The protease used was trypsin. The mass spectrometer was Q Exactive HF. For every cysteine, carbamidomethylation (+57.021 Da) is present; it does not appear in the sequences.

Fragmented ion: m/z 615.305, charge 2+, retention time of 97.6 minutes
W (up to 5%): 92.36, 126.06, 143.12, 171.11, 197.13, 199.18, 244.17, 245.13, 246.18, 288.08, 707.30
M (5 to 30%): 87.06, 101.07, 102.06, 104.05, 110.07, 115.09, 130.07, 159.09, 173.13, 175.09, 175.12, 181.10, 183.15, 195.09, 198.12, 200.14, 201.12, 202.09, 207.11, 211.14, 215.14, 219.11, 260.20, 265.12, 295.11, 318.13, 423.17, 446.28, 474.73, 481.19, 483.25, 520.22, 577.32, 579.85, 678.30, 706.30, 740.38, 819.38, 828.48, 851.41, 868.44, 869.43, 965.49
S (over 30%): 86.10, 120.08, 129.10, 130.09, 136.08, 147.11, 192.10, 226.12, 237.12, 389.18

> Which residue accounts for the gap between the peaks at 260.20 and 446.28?
The interval measures 186.08 and matches tryptophan (W), residue mass 186.08.

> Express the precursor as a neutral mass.
By the relation M = (m/z − 1.00728) × 2, M is 1228.595 Da.

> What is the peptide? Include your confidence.
YTPQYMWLK (prob. 99%)

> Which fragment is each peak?
y1 147.11; y2 260.20; y3 446.28; y4 577.32; y5 740.38; y6 868.44; y7 965.49; y7^2 483.25; b2 265.12; y1-18 129.10; y1-17 130.09; y6-17 851.41; y7-17^2 474.73; a2 237.12; internal PQ-28 198.12; internal PQ 226.12; internal YM 295.11; internal MW 318.13; internal PQY 389.18; internal QYM 423.17; internal YMW 481.19; internal PQYM 520.22; internal PQYMW 706.30; internal PQYMWL 819.38; immonium L/I 86.10; immonium Q 101.07; immonium M 104.05; immonium Y 136.08; immonium W 159.09

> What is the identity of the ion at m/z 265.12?
m/z 265.12 is identified as b2, representing the first 2 residues (YT), charge 1+.

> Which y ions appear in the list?
y1, y2, y3, y4, y5, y6 and y7.